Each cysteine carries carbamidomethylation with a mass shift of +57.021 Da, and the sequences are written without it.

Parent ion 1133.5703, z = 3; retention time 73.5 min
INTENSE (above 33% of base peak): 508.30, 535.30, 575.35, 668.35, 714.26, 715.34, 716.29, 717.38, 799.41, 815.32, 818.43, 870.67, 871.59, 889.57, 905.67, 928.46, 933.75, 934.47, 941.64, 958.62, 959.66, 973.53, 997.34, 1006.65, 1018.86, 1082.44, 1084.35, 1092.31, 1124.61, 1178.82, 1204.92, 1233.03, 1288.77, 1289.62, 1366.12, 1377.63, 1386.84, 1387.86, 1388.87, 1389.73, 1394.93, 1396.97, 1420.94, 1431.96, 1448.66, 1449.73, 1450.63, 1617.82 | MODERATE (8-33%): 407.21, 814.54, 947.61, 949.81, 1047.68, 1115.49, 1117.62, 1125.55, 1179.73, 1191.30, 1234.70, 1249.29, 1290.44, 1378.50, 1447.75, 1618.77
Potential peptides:
#1 KDAGYPPLVTPSSQIVGTQAVFN(deam)VLM(ox)GN(deam)GEYK, probability 35%
#2 KDAGYPPLVTPSSQ(deam)IVGTQAVFNVLM(ox)GN(deam)GEYK, probability 20%
#3 KDAGYPPLVTPSSQIVGTQ(deam)AVFNVLM(ox)GN(deam)GEYK, probability 20%
#4 KDAGYPPLVTPSSQIVGTQAVFNVLM(ox)GN(deam)GEYK with an M+1 precursor, probability 5%
Fragment ions, assuming the first:
- 668.35: y6+
- 815.32: y7+
- 928.46: y8+
- 535.30: b5+
- 941.64: b9+
- 1394.93: b27++
- 814.54: a8+

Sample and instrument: The sample was obtained from Cutibacterium granulosum DSM 20700. Peptides were generated by digestion with trypsin. Instrument: Orbitrap Fusion Lumos; fragmentation: CID. The fragment scans are low resolution (about ±0.5 m/z).